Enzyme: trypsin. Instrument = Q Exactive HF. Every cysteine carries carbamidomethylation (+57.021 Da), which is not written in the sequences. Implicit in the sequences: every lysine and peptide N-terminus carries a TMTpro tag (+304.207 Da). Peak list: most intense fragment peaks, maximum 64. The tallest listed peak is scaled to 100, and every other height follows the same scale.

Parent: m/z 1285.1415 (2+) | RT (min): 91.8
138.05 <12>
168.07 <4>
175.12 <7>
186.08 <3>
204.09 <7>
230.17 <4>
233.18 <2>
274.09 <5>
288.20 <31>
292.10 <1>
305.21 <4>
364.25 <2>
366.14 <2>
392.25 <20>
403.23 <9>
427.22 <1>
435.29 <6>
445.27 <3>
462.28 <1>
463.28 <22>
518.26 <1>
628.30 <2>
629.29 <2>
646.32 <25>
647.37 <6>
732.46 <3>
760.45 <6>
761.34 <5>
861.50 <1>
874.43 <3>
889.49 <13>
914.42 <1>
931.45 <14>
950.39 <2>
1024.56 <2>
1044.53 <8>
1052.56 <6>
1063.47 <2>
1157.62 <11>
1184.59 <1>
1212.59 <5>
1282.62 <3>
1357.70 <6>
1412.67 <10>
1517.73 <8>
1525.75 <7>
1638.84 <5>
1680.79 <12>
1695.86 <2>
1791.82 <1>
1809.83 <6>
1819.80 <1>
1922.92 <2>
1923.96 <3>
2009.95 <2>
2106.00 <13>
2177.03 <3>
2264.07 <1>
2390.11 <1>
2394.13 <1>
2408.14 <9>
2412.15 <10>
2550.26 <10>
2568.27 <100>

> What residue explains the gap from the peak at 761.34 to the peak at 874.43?
The interval measures 113.09 and matches leucine or isoleucine (L/I), residue mass 113.08.

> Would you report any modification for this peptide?
No, none.

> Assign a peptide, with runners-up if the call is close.
SAPSLEYCAELLGLDQDDLR
ID confidence: confident
Other candidates: n/a

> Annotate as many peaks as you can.
y2 288.20, y5 646.32, b2 463.28, b1 392.25, y8 931.45, b6 889.49, y14 1680.79, y10 1157.62, b10 1412.67, y3 403.23, y9 1044.53, y13 1517.73, b11 1525.75, y1 175.12, b5 760.45, a2 435.29, b7 1052.56, b4 647.37, y12 1357.70, y15 1809.83, y6 761.34, b8 1212.59, b12 1638.84, cleaved tag 305.21, b2-18 445.27, a5 732.46, y7 874.43, b15 1923.96, a1 364.25, y17 2009.95, y16 1922.92, y5-17 629.29, b13 1695.86, y5-18 628.30, a7 1024.56, a8 1184.59, a6 861.50, b18-18 2264.07, y4 518.26, y15-18 1791.82, internal PSLE 427.22, y8-17 914.42

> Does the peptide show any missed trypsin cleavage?
The peptide contains none.

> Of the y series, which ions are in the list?
y1, y2, y3, y4, y5, y6, y7, y8, y9, y10, y12, y13, y14, y15, y16 and y17.

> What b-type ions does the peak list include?
b1, b2, b4, b5, b6, b7, b8, b10, b11, b12, b13 and b15.